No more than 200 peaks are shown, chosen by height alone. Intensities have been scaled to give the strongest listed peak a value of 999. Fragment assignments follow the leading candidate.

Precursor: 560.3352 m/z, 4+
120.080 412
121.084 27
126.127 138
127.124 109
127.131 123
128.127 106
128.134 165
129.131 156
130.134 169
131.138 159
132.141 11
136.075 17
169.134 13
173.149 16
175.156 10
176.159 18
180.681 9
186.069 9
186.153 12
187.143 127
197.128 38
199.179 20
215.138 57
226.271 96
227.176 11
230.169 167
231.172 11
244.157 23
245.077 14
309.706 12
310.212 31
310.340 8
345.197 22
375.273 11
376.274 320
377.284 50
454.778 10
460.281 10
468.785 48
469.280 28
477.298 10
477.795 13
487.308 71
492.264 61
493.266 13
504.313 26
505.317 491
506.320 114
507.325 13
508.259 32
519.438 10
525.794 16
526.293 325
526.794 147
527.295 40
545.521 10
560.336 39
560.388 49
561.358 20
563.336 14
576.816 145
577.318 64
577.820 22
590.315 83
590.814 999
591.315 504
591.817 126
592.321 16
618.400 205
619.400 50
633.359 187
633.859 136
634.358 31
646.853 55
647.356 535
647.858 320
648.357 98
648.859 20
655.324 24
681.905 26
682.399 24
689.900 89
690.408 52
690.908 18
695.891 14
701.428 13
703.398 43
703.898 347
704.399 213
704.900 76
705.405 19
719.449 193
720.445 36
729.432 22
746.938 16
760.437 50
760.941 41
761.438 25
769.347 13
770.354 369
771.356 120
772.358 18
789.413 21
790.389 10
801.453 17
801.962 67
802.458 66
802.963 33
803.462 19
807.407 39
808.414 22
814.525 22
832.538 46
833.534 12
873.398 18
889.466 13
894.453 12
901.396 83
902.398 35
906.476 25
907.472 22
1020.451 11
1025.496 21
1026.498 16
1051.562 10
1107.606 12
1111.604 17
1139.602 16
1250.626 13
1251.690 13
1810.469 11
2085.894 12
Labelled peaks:
m/z 376.274: y(1) +K(tmt)
m/z 505.317: y(2) +E
m/z 618.400: y(3) +L
m/z 309.706: y(3)(2+)
m/z 719.449: y(4) +T
m/z 832.538: y(5) +L
m/z 492.264: b(2) +(tmt)-FD
m/z 526.293: b(5)(2+) +SK(tmt)D
m/z 590.814: b(6)(2+) +E
m/z 647.356: b(7)(2+) +I
m/z 703.898: b(8)(2+) +L
m/z 760.437: b(9)(2+) +L
m/z 487.308: y(2)-18
m/z 244.157: y(2)-18(2+)
m/z 814.525: y(5)-18
m/z 801.962: b(10)-18(2+)
m/z 560.336: prec(4+)
m/z 187.143: int LT-28
m/z 197.128: int LT-18
m/z 199.179: int IL-28
m/z 215.138: int LT
m/z 227.176: int IL
m/z 245.077: int DE
m/z 120.080: Imm-F
m/z 230.169: whole tag
m/z 126.127: tag reporter
m/z 127.124: tag reporter
m/z 127.131: tag reporter
m/z 128.127: tag reporter
m/z 128.134: tag reporter
m/z 129.131: tag reporter
m/z 130.134: tag reporter
m/z 131.138: tag reporter
m/z 121.084: Imm-F isotope
m/z 132.141: tag reporter isotope
m/z 231.172: whole tag isotope
m/z 493.266: b(2) isotope
m/z 506.320: y(2) isotope
m/z 507.325: y(2) 2nd isotope
m/z 526.794: b(5)(2+) isotope
m/z 527.295: b(5)(2+) 2nd isotope
m/z 591.315: b(6)(2+) isotope
m/z 591.817: b(6)(2+) 2nd isotope
m/z 592.321: b(6)(2+) 3rd isotope
m/z 619.400: y(3) isotope
m/z 647.858: b(7)(2+) isotope
m/z 648.357: b(7)(2+) 2nd isotope
m/z 648.859: b(7)(2+) 3rd isotope
m/z 704.399: b(8)(2+) isotope
m/z 704.900: b(8)(2+) 2nd isotope
m/z 705.405: b(8)(2+) 3rd isotope
m/z 760.941: b(9)(2+) isotope
m/z 761.438: b(9)(2+) 2nd isotope
m/z 802.458: b(10)-18(2+) isotope
m/z 802.963: b(10)-18(2+) 2nd isotope
m/z 803.462: b(10)-18(2+) 3rd isotope
Candidates, best first: {"(tmt)-FDSK(tmt)DEILLTLEK(tmt)": "very high, 99%"}
Mods: a TMT 6/10/11-plex tag on the N-terminus, a TMT 6/10/11-plex tag on K4 and a TMT 6/10/11-plex tag on K13; Theoretical neutral mass: 2237.3127 Da; Precursor error: -0.5 ppm; Explained intensity: 74%; Cleavages seen: 9 of 12; Source protein: Mitochondrial-processing peptidase subunit alpha (PMPCA, Q10713); Position in protein: 123-135; Measured neutral mass: 2237.312 Da; Order not fixed by the main ion series: F1-D2, S3-D5

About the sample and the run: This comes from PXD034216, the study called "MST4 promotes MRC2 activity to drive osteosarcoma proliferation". Derived from Homo sapiens. Peptides were generated by digestion with trypsin. Mass spectrometer Orbitrap Fusion, fragmentation HCD.